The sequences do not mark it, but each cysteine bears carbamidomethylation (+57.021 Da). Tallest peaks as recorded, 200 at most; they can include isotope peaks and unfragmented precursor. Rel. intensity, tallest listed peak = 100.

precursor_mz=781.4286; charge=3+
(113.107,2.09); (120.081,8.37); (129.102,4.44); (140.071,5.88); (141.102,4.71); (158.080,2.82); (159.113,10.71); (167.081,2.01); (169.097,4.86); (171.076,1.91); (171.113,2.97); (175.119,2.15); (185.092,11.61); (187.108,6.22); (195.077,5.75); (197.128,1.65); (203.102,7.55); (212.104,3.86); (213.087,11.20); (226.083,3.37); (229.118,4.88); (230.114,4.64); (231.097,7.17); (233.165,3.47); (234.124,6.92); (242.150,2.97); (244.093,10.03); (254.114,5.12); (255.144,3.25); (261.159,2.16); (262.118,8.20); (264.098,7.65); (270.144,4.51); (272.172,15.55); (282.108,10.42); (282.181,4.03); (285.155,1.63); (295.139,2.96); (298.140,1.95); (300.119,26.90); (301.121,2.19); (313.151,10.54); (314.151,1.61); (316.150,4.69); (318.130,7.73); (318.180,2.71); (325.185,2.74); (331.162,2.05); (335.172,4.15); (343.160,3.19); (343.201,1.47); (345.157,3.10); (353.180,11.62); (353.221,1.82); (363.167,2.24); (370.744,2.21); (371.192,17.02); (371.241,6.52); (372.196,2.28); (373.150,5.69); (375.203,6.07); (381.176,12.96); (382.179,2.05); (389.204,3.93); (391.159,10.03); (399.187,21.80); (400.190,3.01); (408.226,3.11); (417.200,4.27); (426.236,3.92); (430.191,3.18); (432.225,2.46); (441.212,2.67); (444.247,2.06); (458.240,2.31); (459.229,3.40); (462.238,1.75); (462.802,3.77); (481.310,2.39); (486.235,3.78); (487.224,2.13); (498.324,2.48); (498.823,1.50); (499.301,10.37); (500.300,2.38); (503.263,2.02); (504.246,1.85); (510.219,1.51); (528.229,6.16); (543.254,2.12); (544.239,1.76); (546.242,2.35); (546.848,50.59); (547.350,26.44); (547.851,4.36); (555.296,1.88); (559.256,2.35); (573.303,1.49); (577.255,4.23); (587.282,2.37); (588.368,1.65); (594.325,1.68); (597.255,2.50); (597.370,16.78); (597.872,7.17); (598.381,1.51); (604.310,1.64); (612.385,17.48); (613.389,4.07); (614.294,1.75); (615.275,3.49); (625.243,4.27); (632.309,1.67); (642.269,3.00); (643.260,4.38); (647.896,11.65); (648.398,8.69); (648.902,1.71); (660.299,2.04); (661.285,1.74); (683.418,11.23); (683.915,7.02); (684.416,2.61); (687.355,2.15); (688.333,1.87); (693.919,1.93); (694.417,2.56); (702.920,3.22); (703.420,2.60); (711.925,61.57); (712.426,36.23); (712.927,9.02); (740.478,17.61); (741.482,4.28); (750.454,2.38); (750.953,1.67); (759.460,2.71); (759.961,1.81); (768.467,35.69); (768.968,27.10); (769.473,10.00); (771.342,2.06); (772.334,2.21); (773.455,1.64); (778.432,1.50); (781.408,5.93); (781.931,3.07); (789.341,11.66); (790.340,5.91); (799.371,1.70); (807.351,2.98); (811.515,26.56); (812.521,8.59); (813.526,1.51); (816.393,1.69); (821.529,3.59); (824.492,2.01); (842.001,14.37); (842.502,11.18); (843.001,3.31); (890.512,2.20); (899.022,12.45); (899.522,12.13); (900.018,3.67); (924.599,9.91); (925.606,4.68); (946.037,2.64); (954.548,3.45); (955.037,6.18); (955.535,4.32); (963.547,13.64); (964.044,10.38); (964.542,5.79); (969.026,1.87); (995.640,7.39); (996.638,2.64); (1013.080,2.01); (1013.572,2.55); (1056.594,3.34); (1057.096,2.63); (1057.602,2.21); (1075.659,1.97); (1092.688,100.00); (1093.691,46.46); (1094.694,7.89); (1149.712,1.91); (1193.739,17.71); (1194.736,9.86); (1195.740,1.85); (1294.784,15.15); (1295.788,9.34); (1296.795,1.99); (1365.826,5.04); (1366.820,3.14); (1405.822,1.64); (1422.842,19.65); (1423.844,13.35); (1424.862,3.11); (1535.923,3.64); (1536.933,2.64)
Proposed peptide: ETSVENFLGATTPALAKLQVPR - almost certain
Molecular formula: C104H172N28O33
Precursor error: -0.1 ppm
Backbone bonds with an ion: 20 of 21
Neutral mass: 2341.264 Da
Order taken from the database: E1-T2
Interpreted peaks: y10 at 1092.688, y14++ at 711.925, y10++ at 546.848, y10 iso1 at 1093.691, y14++ iso1 at 712.426, y15++ at 768.467, y15++ iso1 at 768.968, b3-H2O at 300.119, y7 at 811.515, y10++ iso1 at 547.350, b4-H2O at 399.187, y14 at 1422.842, y11 at 1193.739, y6 at 740.478, y5 at 612.385, int ATTP at 371.192, y11++ at 597.370, y2 at 272.172, y12 at 1294.784, y16++ at 842.001, y18++ at 963.547, y14 iso1 at 1423.844, y17++ at 899.022, y17++ iso1 at 899.522, b7-H2O at 789.341, y12++ at 647.896, y13++ at 683.418, b2-H2O at 213.087, y16++ iso1 at 842.502, int SV-CO at 159.113, y18++ iso1 at 964.044, y4 at 499.301, int EN at 244.093, int ENF at 391.159, y15++ iso2 at 769.473, y8 at 924.599, y11 iso1 at 1194.736, y12 iso1 at 1295.788, y14++ iso2 at 712.927, y12++ iso1 at 648.398, y7 iso1 at 812.521, immonium F at 120.081, int NF at 262.118, y10 iso2 at 1094.694, b3 at 318.130, a2 at 203.102, y9 at 995.640, y11++ iso1 at 597.872, b2 at 231.097, y13++ iso1 at 683.915, int NF-CO at 234.124, y3 at 371.241, int SV at 187.108, y18-NH3++ at 955.037, b5-H2O at 528.229, int NFL at 375.203, b7-H2O iso1 at 790.340, y18++ iso2 at 964.542, int ENF-H2O at 373.150, y13 at 1365.826, int VE at 229.118, int PA at 169.097, int PA-CO at 141.102, int SVE at 316.150, y8 iso1 at 925.606, int GAT at 230.114, int TPA at 270.144, b6-NH3 at 643.260, y10++ iso2 at 547.851, y18-NH3++ iso1 at 955.535, y6 iso1 at 741.482, b4 at 417.200, y5 iso1 at 613.389, int PAL at 282.181, a4 at 389.204, int GAT-H2O at 212.104, y8++ at 462.802, y17++ iso2 at 900.018, y15 at 1535.923, int FL-CO at 233.165, y18-H2O++ at 954.548, int EN-H2O at 226.083, y20++ at 1056.594, y16++ iso2 at 843.001, y2-NH3 at 255.144, y14-H2O++ at 702.920, int VEN at 343.160, int SVEN at 430.191, y13 iso1 at 1366.820, b4-H2O iso1 at 400.190, b6-H2O at 642.269, b7 at 807.351, int LG at 171.113, int LQ at 242.150, int QVP at 325.185, int FLG at 318.180, y15-H2O++ at 759.460, y9 iso1 at 996.638, y15 iso1 at 1536.933, y20++ iso1 at 1057.096, y13++ iso2 at 684.416, y14-H2O++ iso1 at 703.420, y19++ iso1 at 1013.572, y9++ at 498.324, int NFLG at 432.225, int PALAK at 481.310, y4 iso1 at 500.300, b5 at 546.242, int ATTP iso1 at 372.196, y20++ iso2 at 1057.602, y6++ at 370.744, y17-NH3++ at 890.512, b3-H2O iso1 at 301.121, int FL at 261.159, y1 at 175.119, int GATT at 331.162, y19++ at 1013.080, y12 iso2 at 1296.795, y10-NH3 at 1075.659, int SVE-H2O at 298.140, y11 iso2 at 1195.740, int ENFL at 504.246, int PALA at 353.221, y15-H2O++ iso1 at 759.961, y12++ iso2 at 648.902, y11-H2O++ at 588.368, int VP at 197.128, y14-NH3 at 1405.822, y7 iso2 at 813.526, y9++ iso1 at 498.823

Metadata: Experimental condition: run type: standard. Tandem mass spectra were obtained by HCD. The peptides are synthetic standards.